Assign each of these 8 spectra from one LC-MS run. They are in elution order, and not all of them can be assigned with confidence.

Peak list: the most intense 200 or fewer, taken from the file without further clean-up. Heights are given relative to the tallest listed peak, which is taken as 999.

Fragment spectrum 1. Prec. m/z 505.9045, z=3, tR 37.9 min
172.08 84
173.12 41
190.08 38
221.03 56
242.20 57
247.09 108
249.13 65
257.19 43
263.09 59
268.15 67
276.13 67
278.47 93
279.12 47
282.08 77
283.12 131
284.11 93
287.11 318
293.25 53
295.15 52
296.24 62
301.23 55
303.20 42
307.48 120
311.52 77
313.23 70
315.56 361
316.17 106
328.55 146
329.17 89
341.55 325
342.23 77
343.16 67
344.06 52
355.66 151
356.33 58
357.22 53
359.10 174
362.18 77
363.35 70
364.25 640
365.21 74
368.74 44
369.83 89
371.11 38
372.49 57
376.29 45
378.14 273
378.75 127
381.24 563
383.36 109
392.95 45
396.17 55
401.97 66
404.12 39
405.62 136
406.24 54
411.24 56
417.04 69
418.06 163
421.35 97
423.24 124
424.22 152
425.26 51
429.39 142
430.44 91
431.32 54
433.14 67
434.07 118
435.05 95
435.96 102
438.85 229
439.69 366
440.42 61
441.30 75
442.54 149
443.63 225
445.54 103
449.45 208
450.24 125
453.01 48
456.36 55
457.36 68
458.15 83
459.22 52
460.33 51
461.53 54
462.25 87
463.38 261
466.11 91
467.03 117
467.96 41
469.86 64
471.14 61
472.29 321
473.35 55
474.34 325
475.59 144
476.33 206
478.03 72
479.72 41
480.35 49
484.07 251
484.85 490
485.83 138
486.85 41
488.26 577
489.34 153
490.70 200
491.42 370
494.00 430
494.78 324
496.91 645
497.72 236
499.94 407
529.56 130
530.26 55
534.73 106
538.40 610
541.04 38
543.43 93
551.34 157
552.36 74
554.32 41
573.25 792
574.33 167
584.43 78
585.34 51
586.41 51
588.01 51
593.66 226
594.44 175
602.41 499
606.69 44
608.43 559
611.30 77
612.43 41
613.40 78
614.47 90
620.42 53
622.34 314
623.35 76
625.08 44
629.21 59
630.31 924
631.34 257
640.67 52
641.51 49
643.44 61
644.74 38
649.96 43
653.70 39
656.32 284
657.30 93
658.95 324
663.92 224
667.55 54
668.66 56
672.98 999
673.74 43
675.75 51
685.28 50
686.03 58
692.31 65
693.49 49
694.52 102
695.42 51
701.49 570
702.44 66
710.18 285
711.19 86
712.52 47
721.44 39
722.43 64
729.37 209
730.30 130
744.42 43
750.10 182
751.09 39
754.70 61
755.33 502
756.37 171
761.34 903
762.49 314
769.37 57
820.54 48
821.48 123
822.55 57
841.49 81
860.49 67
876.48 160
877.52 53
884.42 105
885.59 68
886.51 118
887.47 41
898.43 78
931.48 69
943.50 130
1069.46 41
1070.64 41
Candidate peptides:
  [Carbamidomethyl]-GGEFHAVMGPNGTGK - toss-up, 45%
  GGE[Carbamidomethyl]FHAVMGPNGTGK - long shot, 5%
The doubt is over which residue is modified.
Labelled peaks, taking the likeliest candidate: b2 = 172.08; b3-H2O = 283.12; y7++ = 315.56; y4 = 362.18; b7++ = 378.14; y8++ = 381.24; b8++ = 443.63; b9++ = 472.29; y5 = 476.33; parent-H2O+++ = 499.94; y11++ = 534.73; y6 = 573.25; y6 13C = 574.33; y12++ = 608.43; y7 = 630.31; y7 13C = 631.34; b6 = 656.32; b6 13C = 657.30; y13++ = 672.98; y14++ = 701.49; b7 = 755.33; b7 13C = 756.37; y8 = 761.34; y8 13C = 762.49; y9 = 860.49; b8 = 886.51; b8 13C = 887.47; y10 = 931.48; b9 = 943.50

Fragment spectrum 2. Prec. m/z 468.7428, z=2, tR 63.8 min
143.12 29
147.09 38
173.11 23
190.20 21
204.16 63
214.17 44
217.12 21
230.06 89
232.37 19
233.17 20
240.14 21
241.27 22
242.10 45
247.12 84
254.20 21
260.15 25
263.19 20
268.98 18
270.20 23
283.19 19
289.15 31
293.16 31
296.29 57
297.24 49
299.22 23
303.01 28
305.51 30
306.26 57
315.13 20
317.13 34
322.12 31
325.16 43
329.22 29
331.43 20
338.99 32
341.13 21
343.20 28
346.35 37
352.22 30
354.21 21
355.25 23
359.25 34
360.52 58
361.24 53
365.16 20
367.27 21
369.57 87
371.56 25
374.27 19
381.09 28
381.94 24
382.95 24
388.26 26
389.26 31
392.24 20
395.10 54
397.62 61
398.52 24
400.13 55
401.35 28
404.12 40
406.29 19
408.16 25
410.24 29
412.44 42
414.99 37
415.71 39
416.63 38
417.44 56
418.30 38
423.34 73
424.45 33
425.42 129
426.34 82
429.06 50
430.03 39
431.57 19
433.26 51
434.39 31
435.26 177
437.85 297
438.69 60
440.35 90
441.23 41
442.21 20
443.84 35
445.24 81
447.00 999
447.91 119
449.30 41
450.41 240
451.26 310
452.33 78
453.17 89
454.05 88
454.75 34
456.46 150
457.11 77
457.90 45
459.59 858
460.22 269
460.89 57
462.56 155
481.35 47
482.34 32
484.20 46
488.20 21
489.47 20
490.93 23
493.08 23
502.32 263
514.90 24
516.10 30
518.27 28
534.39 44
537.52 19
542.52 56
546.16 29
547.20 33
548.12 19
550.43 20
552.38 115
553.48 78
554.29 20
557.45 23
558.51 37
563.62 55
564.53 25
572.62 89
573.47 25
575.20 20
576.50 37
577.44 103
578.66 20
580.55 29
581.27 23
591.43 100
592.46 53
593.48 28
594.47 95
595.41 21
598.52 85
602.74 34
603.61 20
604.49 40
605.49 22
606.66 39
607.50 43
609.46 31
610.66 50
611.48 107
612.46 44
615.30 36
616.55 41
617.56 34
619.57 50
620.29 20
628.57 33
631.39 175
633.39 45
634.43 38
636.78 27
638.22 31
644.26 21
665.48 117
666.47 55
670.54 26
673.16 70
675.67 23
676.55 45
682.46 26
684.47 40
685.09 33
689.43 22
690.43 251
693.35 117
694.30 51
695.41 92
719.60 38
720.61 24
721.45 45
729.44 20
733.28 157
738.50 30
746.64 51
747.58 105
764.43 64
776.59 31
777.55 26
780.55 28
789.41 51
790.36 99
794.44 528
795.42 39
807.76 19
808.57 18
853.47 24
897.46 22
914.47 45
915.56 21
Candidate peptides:
  [Carbamyl]-VYEGQLGK - very likely, 90%
Labelled peaks: b1 = 143.12; y1 = 147.09; y2 = 204.16; b2 = 306.26; b3 = 435.26; y4 = 445.24; parent-H2O++ = 459.59; y5 = 502.32; b5 = 620.29; y6 = 631.39; b6 = 733.28; b7 = 790.36; y7 = 794.44; y7 13C = 795.42

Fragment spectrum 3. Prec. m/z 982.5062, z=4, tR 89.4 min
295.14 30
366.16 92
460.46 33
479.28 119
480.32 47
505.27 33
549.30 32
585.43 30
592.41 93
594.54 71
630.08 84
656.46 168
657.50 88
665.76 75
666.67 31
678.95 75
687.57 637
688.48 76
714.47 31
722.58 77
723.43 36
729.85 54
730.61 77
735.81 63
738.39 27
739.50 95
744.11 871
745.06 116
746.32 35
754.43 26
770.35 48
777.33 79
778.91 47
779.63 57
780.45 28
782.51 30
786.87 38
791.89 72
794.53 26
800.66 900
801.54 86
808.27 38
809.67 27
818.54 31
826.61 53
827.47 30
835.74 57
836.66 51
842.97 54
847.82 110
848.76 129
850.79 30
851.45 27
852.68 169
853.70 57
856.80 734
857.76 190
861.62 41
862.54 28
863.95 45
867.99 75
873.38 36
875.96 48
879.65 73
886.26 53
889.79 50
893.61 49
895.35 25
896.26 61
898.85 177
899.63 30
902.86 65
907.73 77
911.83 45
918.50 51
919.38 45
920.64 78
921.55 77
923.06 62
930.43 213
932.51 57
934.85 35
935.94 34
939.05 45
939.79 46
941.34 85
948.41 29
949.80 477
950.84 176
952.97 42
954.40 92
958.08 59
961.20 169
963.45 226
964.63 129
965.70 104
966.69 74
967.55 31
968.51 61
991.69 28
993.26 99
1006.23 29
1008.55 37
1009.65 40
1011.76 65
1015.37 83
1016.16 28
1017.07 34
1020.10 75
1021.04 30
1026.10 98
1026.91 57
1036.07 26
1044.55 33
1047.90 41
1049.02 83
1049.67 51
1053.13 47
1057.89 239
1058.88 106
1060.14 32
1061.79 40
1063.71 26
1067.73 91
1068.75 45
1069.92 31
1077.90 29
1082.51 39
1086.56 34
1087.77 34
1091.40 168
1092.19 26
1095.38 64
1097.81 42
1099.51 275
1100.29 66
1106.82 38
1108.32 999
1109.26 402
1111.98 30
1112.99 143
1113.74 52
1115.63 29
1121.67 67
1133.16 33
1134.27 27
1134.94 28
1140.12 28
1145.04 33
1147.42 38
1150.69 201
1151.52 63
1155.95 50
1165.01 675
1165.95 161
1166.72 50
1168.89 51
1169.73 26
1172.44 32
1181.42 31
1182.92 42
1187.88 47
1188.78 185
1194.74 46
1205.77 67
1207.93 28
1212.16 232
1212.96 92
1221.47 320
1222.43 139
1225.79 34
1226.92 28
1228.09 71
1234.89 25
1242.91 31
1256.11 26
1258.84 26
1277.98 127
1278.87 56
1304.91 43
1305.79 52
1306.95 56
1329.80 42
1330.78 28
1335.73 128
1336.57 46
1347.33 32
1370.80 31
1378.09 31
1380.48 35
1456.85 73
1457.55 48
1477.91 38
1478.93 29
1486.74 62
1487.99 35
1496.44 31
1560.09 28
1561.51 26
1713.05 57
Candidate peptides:
  [Carbamyl]-GGHAIITADHGNADILITESGEPHTAHTTNPVPVIVTK - likely, 70%
Labelled peaks: b3 = 295.14; b4 = 366.16; b5 = 479.28; b5 13C = 480.32; b6 = 592.41; b13++ = 630.08; y6 = 656.46; y6 13C = 657.50; b14++ = 687.57; b15++ = 744.11; b16++ = 800.66; y8 = 852.68; y8 13C = 853.70; b17++ or y16++ = 856.80; y18++ = 949.80; b28+++ = 954.40; b19-NH3++ or b19-H2O++ = 963.45; y19++ = 993.26; b20++ = 1015.37; b30+++ = 1026.10; y20++ = 1057.89; y10 = 1067.73; y10 13C = 1068.75; b32+++ = 1091.40; y21++ = 1108.32; y22++ = 1165.01; y23++ = 1221.47; y24++ = 1277.98; y12 = 1305.79; y14 = 1477.91; y14 13C = 1478.93; b15 = 1486.74

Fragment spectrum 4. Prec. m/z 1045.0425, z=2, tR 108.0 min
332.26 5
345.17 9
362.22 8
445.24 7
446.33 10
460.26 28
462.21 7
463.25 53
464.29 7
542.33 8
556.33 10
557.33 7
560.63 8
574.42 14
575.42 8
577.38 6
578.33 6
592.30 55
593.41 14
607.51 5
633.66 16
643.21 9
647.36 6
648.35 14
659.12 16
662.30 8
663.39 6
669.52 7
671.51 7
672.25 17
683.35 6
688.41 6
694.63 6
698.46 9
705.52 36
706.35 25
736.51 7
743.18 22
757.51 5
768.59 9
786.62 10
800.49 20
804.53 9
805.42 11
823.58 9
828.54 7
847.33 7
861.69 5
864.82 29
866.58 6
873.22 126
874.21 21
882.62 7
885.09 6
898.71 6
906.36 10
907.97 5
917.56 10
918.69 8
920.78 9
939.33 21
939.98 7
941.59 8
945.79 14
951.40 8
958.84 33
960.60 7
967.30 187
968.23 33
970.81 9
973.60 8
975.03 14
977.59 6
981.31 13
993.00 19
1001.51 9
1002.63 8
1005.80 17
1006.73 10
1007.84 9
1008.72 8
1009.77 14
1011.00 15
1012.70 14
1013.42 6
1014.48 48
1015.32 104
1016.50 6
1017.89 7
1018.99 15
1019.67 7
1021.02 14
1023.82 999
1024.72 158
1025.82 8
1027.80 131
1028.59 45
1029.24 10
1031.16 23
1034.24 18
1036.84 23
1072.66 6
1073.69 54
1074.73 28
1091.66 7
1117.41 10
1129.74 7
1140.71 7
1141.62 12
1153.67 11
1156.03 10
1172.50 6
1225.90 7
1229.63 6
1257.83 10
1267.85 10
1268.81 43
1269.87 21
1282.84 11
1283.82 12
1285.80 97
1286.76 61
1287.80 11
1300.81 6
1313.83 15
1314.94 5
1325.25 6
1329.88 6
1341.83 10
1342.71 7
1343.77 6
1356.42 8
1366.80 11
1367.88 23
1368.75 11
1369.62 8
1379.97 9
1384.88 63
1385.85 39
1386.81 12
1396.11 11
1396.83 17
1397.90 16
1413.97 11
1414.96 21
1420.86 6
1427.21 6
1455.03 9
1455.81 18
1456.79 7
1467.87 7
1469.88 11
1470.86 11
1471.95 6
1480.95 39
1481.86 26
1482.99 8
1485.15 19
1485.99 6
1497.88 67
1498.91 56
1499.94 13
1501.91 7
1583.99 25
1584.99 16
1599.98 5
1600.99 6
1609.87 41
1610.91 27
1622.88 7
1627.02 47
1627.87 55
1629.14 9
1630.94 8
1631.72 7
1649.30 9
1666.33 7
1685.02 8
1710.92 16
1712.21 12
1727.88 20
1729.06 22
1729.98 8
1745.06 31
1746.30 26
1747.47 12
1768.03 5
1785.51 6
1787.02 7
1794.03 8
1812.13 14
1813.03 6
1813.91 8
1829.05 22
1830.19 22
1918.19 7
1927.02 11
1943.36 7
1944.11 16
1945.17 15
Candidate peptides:
  [Carbamyl]-IGMPYAQPDRIVIETTNK - very likely, 85%
Labelled peaks: y4 = 463.25; y4 13C = 464.29; y5 = 592.30; y5 13C = 593.41; y6 = 705.52; y13++ = 743.18; y15++ = 873.22; y17++ = 967.30; y9 = 1073.69; y9 13C = 1074.73; y11 or b11 = 1285.80; b12-NH3 = 1367.88; b12-NH3 13C = 1368.75; b12 = 1384.88; b12 13C = 1385.85; b13-NH3 = 1480.95; b13-NH3 13C = 1481.86; b13 = 1497.88; b13 13C = 1498.91; b14-NH3 = 1609.87; b14-NH3 13C = 1610.91; b14 = 1627.02; b14 13C = 1627.87; y15 = 1745.06; b16 = 1829.05; b16 13C = 1830.19

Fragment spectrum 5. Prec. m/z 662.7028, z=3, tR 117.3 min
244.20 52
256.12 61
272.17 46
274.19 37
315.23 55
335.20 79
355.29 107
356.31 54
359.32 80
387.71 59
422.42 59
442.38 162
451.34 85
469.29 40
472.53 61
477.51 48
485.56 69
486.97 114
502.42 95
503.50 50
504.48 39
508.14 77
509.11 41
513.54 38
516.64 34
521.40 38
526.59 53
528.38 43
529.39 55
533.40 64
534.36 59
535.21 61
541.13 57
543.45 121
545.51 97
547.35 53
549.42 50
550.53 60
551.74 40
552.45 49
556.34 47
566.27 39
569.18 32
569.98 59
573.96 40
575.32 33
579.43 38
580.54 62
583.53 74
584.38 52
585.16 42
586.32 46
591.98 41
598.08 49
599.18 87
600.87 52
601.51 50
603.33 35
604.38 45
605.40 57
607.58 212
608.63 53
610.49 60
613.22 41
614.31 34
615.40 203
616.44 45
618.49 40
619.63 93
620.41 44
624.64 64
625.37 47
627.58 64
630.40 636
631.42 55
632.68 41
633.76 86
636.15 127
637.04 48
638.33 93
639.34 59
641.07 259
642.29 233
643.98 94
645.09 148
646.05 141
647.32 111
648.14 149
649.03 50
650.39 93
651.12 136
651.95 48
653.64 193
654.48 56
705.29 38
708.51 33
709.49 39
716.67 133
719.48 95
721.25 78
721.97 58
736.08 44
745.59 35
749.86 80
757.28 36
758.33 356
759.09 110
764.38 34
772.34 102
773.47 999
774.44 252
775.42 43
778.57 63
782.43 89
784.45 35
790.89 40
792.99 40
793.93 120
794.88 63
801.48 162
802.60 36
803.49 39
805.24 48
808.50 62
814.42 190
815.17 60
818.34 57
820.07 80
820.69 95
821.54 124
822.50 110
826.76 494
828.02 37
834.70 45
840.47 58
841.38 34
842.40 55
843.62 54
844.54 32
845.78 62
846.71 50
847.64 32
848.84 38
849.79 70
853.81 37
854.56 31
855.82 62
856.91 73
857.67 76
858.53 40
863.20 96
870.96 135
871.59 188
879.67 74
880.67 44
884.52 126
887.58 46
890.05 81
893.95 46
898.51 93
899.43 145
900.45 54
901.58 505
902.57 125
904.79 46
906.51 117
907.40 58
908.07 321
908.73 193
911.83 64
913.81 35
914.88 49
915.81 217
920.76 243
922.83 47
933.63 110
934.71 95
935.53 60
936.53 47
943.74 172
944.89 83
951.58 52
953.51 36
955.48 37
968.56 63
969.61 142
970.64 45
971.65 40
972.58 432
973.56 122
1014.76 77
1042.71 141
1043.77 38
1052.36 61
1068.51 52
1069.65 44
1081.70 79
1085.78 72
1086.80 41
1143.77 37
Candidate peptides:
  [Carbamyl]-KYPLLNAEIQGDELIVK - likely, 65%
  K[Carbamyl]YPLLNAEIQGDELIVK - long shot, 20%
The doubt is over which residue is modified.
Labelled peaks, taking the likeliest candidate: b2 = 335.20; y3 = 359.32; y8++ = 451.34; b8++ = 486.97; b9++ = 543.45; b4 = 545.51; y5 = 601.51; b10++ = 607.58; b11++ = 636.15; b13++ = 758.33; b6 = 772.34; y7 = 773.47; y7 13C = 774.44; b14++ = 814.42; y15++ = 826.76; b15++ = 870.96; y8 = 901.58; y8 13C = 902.57; y16++ = 908.07; b16++ = 920.76; b8 = 972.58; b8 13C = 973.56; y10 = 1143.77

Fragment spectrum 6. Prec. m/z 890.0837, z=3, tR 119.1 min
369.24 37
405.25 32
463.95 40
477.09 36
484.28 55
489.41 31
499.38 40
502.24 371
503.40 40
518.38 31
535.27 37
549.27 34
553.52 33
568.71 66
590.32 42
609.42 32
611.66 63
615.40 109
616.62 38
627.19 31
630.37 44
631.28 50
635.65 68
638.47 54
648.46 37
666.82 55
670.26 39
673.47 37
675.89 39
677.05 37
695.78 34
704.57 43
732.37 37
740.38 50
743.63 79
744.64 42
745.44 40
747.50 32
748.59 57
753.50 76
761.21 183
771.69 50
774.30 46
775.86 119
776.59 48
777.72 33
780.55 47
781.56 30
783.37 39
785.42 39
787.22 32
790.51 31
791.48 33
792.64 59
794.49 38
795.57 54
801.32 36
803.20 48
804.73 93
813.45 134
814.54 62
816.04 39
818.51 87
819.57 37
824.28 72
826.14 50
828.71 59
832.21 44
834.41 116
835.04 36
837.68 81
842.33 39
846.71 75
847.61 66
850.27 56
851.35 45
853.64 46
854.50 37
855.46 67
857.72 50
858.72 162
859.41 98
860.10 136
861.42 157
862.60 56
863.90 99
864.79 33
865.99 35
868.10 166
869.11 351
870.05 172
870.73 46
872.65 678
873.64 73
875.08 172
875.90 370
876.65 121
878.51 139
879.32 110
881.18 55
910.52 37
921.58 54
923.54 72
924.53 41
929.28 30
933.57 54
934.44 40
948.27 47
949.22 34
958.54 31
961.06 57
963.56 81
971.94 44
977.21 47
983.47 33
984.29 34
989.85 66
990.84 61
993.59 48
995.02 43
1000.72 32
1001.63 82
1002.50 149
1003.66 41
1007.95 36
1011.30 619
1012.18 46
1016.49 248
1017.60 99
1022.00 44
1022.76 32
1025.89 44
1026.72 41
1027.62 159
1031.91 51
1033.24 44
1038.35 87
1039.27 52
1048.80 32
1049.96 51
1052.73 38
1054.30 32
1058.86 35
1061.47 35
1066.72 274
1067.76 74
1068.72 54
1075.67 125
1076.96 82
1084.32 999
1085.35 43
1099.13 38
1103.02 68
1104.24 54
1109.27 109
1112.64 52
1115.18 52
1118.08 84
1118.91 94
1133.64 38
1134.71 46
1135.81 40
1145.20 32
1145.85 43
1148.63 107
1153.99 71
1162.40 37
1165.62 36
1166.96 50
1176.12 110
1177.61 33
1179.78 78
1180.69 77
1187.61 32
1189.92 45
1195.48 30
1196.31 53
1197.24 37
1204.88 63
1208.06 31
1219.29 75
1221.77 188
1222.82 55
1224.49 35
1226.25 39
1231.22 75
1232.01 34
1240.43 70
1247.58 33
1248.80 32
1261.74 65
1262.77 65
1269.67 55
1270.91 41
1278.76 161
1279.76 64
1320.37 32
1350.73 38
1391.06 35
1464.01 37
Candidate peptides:
  [Carbamyl]-MHGLGNSYIYVNQFEEQLPEEK - likely, 80%
Labelled peaks: b3 = 369.24; y3 = 405.25; y4 = 502.24; y4 13C = 503.40; y5 = 615.40; b7 = 740.38; b13++ = 761.21; b14++ = 834.41; y7 = 872.65; y7 13C = 873.64; b16++ = 963.56; y8 = 1001.63; b9 = 1016.49; b9 13C = 1017.60; b17++ = 1027.62; b18++ = 1084.32; y9 = 1148.63; b11 = 1278.76; b11 13C = 1279.76

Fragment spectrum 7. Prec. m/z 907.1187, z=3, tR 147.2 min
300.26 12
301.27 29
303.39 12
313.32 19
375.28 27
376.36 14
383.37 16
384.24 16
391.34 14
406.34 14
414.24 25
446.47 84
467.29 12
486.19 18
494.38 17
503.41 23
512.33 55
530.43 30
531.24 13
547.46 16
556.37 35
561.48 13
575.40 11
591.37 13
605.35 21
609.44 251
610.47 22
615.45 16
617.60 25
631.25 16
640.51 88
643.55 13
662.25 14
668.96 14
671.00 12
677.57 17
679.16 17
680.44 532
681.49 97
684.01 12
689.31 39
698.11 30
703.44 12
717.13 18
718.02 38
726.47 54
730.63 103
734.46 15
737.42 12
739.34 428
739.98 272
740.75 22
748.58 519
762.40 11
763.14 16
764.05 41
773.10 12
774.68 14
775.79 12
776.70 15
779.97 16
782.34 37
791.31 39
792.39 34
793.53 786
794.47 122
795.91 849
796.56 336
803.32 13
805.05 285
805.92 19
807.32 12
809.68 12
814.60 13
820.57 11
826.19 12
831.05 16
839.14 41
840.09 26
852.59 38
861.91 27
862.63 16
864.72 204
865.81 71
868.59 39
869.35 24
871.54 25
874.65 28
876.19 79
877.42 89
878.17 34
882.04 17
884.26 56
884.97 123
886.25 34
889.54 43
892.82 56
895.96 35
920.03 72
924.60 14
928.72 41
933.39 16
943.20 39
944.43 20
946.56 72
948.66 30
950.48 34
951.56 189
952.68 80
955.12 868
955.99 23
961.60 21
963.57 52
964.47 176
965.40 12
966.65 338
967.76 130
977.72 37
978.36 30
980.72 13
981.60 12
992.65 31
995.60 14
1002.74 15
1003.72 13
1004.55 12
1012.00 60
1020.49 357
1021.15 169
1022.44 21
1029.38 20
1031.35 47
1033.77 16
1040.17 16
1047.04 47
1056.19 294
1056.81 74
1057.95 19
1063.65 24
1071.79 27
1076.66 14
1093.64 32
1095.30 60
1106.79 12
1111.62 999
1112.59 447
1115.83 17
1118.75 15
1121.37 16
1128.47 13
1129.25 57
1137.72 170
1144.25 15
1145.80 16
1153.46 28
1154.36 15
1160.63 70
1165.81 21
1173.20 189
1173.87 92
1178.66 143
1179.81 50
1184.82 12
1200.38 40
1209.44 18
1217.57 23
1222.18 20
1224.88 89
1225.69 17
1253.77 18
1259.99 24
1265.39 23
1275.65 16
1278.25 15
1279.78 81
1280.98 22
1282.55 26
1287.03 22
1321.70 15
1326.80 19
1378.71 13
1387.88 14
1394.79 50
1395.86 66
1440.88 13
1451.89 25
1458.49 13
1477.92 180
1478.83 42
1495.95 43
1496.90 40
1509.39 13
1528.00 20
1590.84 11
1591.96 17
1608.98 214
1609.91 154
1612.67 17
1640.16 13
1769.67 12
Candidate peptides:
  [Carbamyl]-ILIFGHQNPDTDTIC[Carbamidomethyl]SAIAYADLK - likely, 65%
Labelled peaks: y3 = 375.28; y4 = 446.47; b4 = 530.43; b4 13C = 531.24; y10++ = 556.37; y5 = 609.44; y5 13C = 610.47; b11++ = 640.51; y6 = 680.44; y6 13C = 681.49; b12++ = 698.11; b13-H2O++ = 739.34; b13++ = 748.58; y7 = 793.53; y7 13C = 794.47; b14-H2O++ = 795.91; b14++ = 805.05; b7 = 852.59; y8 = 864.72; y8 13C = 865.81; y16++ = 877.42; b15++ = 884.97; b8-H2O = 948.66; y9 = 951.56; y9 13C = 952.68; b17-H2O++ = 955.12; b8 = 966.65; b8 13C = 967.76; b18++ = 1020.49; b19++ = 1056.19; b9 = 1063.65; y10-H2O = 1093.64; y10 = 1111.62; y10 13C = 1112.59; b20++ = 1137.72; b21++ = 1173.20; b10 = 1178.66; b10 13C = 1179.81; b11 = 1279.78; b11 13C = 1280.98; b12 = 1394.79; b14 = 1608.98; b14 13C = 1609.91

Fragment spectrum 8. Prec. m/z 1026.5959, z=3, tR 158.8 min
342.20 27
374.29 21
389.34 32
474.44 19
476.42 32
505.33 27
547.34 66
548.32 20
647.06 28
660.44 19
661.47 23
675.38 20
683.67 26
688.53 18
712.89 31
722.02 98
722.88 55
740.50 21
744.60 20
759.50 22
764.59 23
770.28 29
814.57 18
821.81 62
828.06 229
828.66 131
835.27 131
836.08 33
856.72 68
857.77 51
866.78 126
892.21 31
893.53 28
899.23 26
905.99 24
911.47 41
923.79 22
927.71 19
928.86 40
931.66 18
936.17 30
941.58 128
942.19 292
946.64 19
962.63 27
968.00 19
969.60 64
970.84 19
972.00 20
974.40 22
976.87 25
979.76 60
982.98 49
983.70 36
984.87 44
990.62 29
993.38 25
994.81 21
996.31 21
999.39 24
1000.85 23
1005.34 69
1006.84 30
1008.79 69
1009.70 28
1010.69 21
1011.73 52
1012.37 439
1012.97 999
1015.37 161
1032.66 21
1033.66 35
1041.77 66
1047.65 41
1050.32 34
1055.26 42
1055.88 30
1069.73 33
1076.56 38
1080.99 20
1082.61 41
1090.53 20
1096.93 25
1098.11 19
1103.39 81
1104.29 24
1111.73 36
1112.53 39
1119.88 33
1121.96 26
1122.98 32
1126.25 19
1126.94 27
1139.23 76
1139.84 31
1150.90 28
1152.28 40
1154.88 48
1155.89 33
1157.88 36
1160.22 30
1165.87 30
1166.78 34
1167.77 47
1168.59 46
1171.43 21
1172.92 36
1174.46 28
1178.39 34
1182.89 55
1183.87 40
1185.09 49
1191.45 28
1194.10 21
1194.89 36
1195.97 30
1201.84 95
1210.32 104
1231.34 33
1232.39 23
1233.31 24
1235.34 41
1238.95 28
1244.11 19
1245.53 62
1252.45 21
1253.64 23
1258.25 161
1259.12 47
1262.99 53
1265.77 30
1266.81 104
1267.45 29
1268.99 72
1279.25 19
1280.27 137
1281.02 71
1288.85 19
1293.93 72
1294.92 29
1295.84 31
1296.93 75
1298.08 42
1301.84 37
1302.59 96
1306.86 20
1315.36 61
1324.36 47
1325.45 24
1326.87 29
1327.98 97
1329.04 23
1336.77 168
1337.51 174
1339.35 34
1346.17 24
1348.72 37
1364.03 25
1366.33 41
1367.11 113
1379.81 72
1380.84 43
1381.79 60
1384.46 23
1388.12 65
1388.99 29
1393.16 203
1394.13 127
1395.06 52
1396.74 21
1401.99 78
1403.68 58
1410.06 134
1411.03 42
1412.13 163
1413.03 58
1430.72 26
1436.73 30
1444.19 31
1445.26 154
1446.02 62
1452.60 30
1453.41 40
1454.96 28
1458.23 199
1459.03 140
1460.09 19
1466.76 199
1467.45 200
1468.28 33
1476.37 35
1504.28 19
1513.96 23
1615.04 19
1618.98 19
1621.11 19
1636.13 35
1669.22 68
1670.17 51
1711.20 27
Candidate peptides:
  [Carbamyl]-VLPEDLLRFGLIPEFIGRLPVIASLEK - likely, 75%
Labelled peaks: y5 = 547.34; y5 13C = 548.32; y13++ = 722.02; y7 = 759.50; y22+++ = 828.06; y15++ = 835.27; y25+++ = 941.58; y9 = 969.60; y12 = 1295.84; b25-H2O++ or b25-NH3++ = 1393.16; b12 = 1410.06; b12 13C = 1411.03; y25++ = 1412.13; b26++ = 1466.76

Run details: Organism of origin: Bacillus subtilis subsp. subtilis str. 168. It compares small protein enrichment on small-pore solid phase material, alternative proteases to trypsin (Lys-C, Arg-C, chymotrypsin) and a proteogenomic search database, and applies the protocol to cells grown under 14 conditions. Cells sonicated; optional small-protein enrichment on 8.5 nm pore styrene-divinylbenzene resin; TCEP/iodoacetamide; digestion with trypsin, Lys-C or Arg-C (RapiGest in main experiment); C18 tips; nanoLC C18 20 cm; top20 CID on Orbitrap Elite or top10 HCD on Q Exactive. The sample: strain: 168 trp+; material: cells; extract: Lys-C digest; method: LTQ Orbitrap Elite, CID. The enzyme used for digestion was trypsin. Peptide fragmentation: CID. Fragment m/z values are accurate only to about 0.5.